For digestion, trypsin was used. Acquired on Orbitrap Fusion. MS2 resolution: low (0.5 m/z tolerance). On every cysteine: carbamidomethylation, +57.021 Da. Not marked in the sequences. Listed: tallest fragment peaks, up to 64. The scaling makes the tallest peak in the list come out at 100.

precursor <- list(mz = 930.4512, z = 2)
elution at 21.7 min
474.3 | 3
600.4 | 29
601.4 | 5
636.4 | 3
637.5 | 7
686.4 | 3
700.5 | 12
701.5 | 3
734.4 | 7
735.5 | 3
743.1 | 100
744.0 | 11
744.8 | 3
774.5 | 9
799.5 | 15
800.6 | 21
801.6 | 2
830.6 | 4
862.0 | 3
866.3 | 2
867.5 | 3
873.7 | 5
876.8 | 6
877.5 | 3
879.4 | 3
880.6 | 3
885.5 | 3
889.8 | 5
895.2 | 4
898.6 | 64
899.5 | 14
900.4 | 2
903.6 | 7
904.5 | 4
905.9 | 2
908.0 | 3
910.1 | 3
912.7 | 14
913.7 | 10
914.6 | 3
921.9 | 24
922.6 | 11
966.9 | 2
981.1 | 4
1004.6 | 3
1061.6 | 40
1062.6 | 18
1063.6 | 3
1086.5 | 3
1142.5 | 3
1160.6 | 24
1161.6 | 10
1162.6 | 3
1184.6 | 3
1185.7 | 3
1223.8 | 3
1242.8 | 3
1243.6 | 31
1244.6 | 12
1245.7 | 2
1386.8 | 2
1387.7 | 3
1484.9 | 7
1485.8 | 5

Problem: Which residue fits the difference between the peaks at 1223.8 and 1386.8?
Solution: The interval measures 163.0 and matches tyrosine (Y), residue mass 163.1.

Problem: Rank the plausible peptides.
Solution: IM[+15.9949]DPNIVGTEHYEVAR
Chance of being right: 99%

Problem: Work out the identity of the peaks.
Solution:
743.1 → y13 2+
1061.6 → y9
1160.6 → y10
921.9 → precursor-H2O 2+
800.6 → y14 2+
1062.6 → y9 isotope
799.5 → b7
700.5 → b6
1161.6 → y10 isotope
774.5 → y6
903.6 → y7
1484.9 → y13
1485.8 → y13 isotope
904.5 → y7 isotope
1004.6 → y8
474.3 → y4
1086.5 → b10
1223.8 → b11
701.5 → b6 isotope
885.5 → y7-H2O
1387.7 → y12
1386.8 → b12

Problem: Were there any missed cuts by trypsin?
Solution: Count: 0.